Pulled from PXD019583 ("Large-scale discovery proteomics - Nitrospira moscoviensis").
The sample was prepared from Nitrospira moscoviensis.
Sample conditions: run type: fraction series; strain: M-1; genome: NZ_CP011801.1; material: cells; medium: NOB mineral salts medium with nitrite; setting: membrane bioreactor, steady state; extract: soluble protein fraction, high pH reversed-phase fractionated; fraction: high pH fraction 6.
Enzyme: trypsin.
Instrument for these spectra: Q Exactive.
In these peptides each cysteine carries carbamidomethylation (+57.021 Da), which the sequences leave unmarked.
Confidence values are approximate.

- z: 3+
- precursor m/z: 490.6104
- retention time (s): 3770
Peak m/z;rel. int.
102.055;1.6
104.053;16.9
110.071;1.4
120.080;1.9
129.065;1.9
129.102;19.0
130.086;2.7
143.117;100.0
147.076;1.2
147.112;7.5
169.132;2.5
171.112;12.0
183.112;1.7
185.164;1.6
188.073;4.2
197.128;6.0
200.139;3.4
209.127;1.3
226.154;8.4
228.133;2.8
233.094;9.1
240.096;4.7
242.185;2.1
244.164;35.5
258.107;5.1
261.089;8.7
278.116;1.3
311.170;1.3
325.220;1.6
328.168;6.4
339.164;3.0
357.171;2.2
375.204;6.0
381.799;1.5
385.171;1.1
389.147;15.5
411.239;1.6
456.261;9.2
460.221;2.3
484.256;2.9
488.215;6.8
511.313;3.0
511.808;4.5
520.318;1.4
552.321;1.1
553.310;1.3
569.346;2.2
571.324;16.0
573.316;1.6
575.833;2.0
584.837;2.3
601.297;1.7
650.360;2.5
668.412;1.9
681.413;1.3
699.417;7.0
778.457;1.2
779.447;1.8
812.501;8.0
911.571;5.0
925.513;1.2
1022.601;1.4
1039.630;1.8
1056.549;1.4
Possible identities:
- GIMEQVIKPVMPK: 0.99
PTMs: none
Molecular formula: C66H116N16O17S2
Monoisotopic mass: 1468.8146 Da
Error: -3.5 ppm
Explained intensity: 87%
Cleavages seen: 10 of 12
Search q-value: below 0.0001
Protein match: S-adenosylmethionine synthase (metK, A0A0K2G880)
Residues: 198-210
Neutral mass: 1468.809 Da
Identified fragments: imm. E at 102.055, imm. M at 104.053, y1-H2O at 129.102, y1-NH3 at 130.086, a2 at 143.117, y1 at 147.112, int(PV-CO) at 169.132, b2 at 171.112, int(PV) at 197.128, int(QV-CO) at 200.139, y2-H2O at 226.154, int(QV) at 228.133, int(ME-CO) at 233.094, int(EQ-H2O) at 240.096, int(IK) at 242.185, y2 at 244.164, int(EQ) at 258.107, int(ME) at 261.089, int(KPV) at 325.220, int(PVM) at 328.168, y3 at 375.204, int(MEQ) at 389.147, y4-H2O at 456.261, int(MEQV) at 488.215, y9-NH3²⁺ at 511.808, y9²⁺ at 520.318, y5 at 571.324, y10-H2O²⁺ at 575.833, y10²⁺ at 584.837, y11²⁺ at 650.360, y6 at 699.417, y7 at 812.501, y8 at 911.571, y9-NH3 at 1022.601, y9 at 1039.630